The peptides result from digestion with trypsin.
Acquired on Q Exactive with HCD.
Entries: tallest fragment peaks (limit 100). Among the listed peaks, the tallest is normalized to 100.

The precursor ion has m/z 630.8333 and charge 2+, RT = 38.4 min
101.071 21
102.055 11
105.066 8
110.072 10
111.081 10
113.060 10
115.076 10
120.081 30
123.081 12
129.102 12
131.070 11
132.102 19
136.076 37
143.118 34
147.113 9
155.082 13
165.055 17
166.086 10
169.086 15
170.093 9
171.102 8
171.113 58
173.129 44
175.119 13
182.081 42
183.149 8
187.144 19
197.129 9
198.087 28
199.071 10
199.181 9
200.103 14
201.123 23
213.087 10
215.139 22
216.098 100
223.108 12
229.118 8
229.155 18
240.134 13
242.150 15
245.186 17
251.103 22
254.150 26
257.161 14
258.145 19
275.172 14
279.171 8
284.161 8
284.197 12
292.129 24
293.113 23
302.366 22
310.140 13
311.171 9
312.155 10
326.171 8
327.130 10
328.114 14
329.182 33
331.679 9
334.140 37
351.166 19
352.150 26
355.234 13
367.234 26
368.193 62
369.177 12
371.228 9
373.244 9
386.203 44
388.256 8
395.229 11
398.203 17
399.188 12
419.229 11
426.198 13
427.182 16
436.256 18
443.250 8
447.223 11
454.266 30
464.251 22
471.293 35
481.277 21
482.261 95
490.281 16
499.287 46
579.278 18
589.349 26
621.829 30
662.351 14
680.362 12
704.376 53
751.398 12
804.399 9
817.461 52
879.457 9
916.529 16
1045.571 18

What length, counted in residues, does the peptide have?
11 residues long.

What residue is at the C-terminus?
R, arginine.

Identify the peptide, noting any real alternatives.
1. QSEVIN[Deamidated]VLMAR	secure, 99%

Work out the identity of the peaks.
a1 101.071
immonium E 102.055
y1 175.119
b2-18 198.087
b2-17 199.071
b2 216.098
b3-18 327.130
b3-17 328.114
b4-18 426.198
b4-17 427.182
y4 490.281
y5 589.349
p-18^2+ 621.829
y6 704.376
y7 817.461
y8 916.529
y9 1045.571

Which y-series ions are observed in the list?
y1, y4, y5, y6, y7, y8 and y9.